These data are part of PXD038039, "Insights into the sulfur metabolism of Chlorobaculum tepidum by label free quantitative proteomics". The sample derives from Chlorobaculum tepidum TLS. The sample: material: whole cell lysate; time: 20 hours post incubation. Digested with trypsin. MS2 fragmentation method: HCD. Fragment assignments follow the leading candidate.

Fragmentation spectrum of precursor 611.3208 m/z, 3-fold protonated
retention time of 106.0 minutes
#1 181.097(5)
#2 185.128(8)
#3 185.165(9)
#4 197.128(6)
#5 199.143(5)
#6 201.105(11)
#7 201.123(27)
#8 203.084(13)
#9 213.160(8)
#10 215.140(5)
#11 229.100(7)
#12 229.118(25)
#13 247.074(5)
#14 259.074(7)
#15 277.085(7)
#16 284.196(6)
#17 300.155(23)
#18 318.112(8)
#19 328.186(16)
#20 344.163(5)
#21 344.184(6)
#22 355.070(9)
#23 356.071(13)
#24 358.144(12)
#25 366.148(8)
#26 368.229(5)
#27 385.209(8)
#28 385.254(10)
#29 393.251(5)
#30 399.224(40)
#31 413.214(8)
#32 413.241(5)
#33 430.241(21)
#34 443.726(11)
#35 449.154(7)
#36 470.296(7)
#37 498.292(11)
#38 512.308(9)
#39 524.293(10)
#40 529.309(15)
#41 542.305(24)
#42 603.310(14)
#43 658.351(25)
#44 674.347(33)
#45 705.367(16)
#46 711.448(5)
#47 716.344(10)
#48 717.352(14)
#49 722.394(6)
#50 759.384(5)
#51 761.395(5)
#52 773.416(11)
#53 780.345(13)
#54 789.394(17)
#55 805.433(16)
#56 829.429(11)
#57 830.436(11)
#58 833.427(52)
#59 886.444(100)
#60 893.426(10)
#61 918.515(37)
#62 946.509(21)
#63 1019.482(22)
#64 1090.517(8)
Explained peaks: b7-H2O^2 = 344.184; internal PME = 358.144; y4-NH3 = 413.214; y4 = 430.241; y8^2 = 443.726; b6-H2O = 524.293; y5 = 529.309; b6 = 542.305; y6 = 658.351; b7 = 705.367; y7 = 789.394; a8 = 805.433; b16^2 = 829.429; b8 = 833.427; y8 = 886.444; a9 = 918.515; b9 = 946.509
Best match: RVGGATYQIPMEVPASR
Estimated probability: 0.99
PTMs: none
Elemental formula: C79H130N24O24S
Mass error: -0.3 ppm
Explained intensity: 44%
Backbone bonds with an ion: 9 of 16
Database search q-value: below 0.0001
Species: Chlorobaculum tepidum
Measured neutral mass: 1830.941 Da
Order not shown by the fragments: R1-T6, P14-S16